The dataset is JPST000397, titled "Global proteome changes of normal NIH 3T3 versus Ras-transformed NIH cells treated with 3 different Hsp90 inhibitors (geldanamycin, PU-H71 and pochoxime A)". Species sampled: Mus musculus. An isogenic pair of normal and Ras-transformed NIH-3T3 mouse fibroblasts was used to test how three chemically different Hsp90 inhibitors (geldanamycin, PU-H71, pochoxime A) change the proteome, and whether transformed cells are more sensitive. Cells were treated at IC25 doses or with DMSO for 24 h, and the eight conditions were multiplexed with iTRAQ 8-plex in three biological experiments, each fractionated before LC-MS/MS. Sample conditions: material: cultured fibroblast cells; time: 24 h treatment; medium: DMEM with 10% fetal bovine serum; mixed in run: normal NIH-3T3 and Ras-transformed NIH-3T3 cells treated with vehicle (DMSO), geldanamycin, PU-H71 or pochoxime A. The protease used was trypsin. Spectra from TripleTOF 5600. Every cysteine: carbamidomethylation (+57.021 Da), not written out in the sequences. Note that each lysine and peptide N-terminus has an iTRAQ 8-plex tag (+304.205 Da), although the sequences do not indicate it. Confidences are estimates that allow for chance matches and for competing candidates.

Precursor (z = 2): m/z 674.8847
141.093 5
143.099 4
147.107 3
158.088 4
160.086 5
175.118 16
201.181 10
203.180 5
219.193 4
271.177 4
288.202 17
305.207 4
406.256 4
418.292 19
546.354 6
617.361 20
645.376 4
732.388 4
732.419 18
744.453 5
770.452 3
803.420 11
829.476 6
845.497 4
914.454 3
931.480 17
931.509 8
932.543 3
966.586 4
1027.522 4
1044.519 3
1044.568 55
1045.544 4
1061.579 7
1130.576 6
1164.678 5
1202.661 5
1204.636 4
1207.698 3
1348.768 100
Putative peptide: LQADLSELR
Posterior probability: 99%
Modifications: only the fixed ones
Theoretical neutral mass: 1347.7665 Da
Bond coverage: 8 of 8
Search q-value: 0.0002
Species: Mus musculus
Measured neutral mass: 1347.755 Da
Order taken from the database: none
Ions assigned:
y1	175.118
y2-NH3	271.177
y2	288.202
b1	418.292
b2	546.354
y5	617.361
y6	732.388
b4	732.419
y7	803.420
b5	845.497
y8-NH3	914.454
y8	931.480
b6	932.543
b7	1061.579
prec	1348.768